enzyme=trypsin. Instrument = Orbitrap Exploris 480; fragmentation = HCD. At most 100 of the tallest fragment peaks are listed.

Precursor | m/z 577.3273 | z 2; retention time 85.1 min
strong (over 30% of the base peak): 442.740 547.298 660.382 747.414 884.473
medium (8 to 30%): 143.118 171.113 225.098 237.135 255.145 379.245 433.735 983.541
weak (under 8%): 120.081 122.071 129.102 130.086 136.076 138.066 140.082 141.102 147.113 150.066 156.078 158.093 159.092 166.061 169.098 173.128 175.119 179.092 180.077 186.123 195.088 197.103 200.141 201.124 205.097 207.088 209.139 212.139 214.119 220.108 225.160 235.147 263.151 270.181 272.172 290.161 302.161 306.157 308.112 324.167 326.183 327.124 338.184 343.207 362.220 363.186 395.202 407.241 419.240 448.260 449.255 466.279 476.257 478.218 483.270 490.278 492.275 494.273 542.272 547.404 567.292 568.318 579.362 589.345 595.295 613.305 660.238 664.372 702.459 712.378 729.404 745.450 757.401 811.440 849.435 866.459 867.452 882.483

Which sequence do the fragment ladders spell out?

The precursor ion at m/z 577.3273 carries charge 2+, so its neutral mass is 1152.640 Da.

The y series is read from the C-terminus and starts from water plus a proton (19.018):
y1 175.119: +156.101 = R
y2 272.172: +97.053 = P
y3 343.207: +71.035 = A
y4 490.278: +147.071 = F
y5 547.298: +57.020 = G
y6 660.382: +113.084 = L/I
y7 747.414: +87.032 = S
y8 884.473: +137.059 = H
y9 983.541: +99.068 = V
Mass difference, last y ion to MH+: 170.11 = a gap, perhaps A + V, or G + L/I

b series, read from the N-terminus, starting from a proton (1.007):
b2 171.113: +170.106 = a gap, perhaps A + V, or G + L/I
b3 270.181: +99.068 = V
b4 407.241: +137.060 = H
b5 494.273: +87.032 = S
b7 664.372: +170.099 = a gap, perhaps A + V, or G + L/I
b8 811.440: +147.068 = F
b9 882.483: +71.043 = A
Beyond the last b ion, up to the whole peptide (MH+, less water): 253.15 = a gap, perhaps P + R

That gives [170.106 Da]VHSLGFAPR; these steps do not settle the rest. Read L as L or I.

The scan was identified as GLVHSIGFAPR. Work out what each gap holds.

Gap 170.106 -> GL (170.106)
The whole peptide comes to 1152.640 Da, against 1152.640 measured.

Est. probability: 99%
Ions assigned:
ion	m/z
immonium F	120.081
AP-CO internal	141.102
a2	143.118
y1-NH3	158.093
AP internal	169.098
b2	171.113
SI-CO internal	173.128
y1	175.119
HS-CO internal	197.103
SI internal	201.124
GF internal	205.097
HS-H2O internal	207.088
VH-CO internal	209.139
HS internal	225.098
VH internal	237.135
y2-NH3	255.145
b3	270.181
y2	272.172
VHS-H2O internal	306.157
VHS internal	324.167
y3-NH3	326.183
HSI internal	338.184
y3	343.207
a4	379.245
HSIG internal	395.202
b4	407.241
y8-H2O++	433.735
y8++	442.740
a5	466.279
b5-H2O	476.257
y9-H2O++	483.270
y4	490.278
y9++	492.275
b5	494.273
y5	547.298
prec-H2O++	568.318
b6-H2O	589.345
y6	660.382
b7	664.372
y7-H2O	729.404
y7	747.414
b8	811.440
y8-H2O	866.459
y8-NH3	867.452
b9	882.483
y8	884.473
y9	983.541